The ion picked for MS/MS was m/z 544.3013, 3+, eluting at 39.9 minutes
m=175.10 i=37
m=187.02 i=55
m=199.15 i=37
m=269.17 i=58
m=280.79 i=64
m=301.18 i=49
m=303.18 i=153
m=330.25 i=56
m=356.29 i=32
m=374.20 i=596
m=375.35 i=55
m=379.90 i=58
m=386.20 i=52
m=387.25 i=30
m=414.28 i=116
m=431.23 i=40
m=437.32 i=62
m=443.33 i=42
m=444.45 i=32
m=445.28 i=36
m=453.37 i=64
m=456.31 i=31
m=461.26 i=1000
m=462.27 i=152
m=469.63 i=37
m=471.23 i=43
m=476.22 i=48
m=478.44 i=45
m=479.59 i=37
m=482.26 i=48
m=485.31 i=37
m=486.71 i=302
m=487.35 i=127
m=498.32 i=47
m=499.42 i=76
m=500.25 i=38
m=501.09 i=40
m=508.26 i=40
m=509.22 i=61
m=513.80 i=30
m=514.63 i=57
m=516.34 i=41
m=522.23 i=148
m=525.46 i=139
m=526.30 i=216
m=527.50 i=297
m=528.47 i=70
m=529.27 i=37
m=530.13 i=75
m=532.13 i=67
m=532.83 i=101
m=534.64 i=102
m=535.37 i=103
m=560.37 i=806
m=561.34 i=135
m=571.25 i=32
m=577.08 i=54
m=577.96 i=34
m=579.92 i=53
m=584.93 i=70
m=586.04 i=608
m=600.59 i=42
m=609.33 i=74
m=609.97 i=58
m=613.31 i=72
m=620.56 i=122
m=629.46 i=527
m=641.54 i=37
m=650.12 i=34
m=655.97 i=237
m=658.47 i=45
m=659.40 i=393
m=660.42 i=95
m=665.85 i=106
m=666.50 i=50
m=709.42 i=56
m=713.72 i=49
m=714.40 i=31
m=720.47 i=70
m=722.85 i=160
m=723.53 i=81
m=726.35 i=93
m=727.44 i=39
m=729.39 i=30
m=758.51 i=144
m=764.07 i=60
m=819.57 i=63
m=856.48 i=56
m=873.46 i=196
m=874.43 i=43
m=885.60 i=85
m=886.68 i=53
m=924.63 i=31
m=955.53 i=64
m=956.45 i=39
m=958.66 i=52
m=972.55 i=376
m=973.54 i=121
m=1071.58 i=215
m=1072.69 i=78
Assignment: DANLQALFVVVSAQR
Conf.: 0.99
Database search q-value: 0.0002 | Protein's organism: Mycobacterium tuberculosis | Neutral mass: 1629.882 Da | Order not fixed by the main ion series: D1-A2, Q5-A6
What each peak is: 175.10: y1, 303.18: y2, 374.20: y3, 461.26: y4, 560.37: y5, 659.40: y6, 758.51: y7, 453.37: y8(2+), 609.33: y11(2+), 665.85: y12(2+), 722.85: y13(2+), 187.02: b2, 301.18: b3, 414.28: b4, 613.31: b6, 726.35: b7, 873.46: b8, 972.55: b9, 486.71: b9(2+), 1071.58: b10, 586.04: b11(2+), 629.46: b12(2+), 527.50: b10-H2O(2+), 620.56: b12-H2O(2+), 655.97: b13-H2O(2+), 375.35: y3+i, 462.27: y4+i, 561.34: y5+i, 660.42: y6+i, 727.44: b7+i, 874.43: b8+i, 973.54: b9+i, 1072.69: b10+i

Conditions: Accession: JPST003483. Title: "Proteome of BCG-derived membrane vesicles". Taxon: Mycobacterium tuberculosis variant bovis BCG. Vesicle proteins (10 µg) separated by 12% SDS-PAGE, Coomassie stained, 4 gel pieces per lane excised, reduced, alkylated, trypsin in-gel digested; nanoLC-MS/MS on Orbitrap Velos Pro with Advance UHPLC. Sample details: strain: BCG; material: membrane vesicles; extract: SDS-PAGE in-gel tryptic digest. Proteins were proteolysed with trypsin. The mass spectrometer used for acquisition was LTQ Orbitrap Velos Pro. The fragment scans are low resolution (about ±0.5 m/z).